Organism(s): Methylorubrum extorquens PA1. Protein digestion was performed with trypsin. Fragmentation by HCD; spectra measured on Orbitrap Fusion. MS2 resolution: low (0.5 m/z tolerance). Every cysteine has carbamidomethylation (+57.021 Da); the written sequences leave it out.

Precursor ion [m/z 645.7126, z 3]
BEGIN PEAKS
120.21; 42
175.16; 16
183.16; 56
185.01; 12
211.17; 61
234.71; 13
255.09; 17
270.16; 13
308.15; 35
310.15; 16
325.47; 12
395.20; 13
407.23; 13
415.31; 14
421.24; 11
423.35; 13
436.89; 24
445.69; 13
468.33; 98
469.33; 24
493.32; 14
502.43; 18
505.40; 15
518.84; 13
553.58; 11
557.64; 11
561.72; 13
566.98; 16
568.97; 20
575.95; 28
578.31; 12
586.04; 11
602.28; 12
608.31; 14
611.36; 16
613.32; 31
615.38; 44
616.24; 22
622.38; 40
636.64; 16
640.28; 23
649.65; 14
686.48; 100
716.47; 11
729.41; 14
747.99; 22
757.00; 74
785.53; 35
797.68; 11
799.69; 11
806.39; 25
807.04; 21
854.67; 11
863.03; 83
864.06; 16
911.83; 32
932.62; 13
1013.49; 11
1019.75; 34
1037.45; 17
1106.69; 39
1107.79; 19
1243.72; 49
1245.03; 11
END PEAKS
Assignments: y1 +R at 175.16, y4 +PVP at 468.33, y4++ at 234.71, y5 +F at 615.38, y5++ at 308.15, y6 +A at 686.48, y7 +V at 785.53, y8 +F at 932.62, y9 +S at 1019.75, y10 +S at 1106.69, y11 +H at 1243.72, y11++ at 622.38, y14++ +GLV at 757.00, y15++ +V at 806.39, y16++ +L at 863.03, y17++ +P at 911.83, y17+++ at 608.31, b2 +LP at 211.17, b4 +LV at 423.35, b10++ at 502.43, y14-H2O++ at 747.99, y15-H2O++ at 797.68, b10-H2O++ at 493.32, b11-H2O++ at 566.98, a2 at 183.16, b8++ or y11+++ at 415.31, b11++ or y16+++ at 575.95, imm(F) at 120.21, y4 isotope at 469.33, y5 isotope at 616.24, y10 isotope at 1107.79
Leading candidate: LPLVGLVHSSFVAFPVPR
Certainty: near certain
Other contenders: none found
Theoretical neutral mass: 1934.1142 Da | Share of listed intensity explained: 69% | Backbone bonds with an ion: 13 of 17 | Neutral mass: 1934.116 Da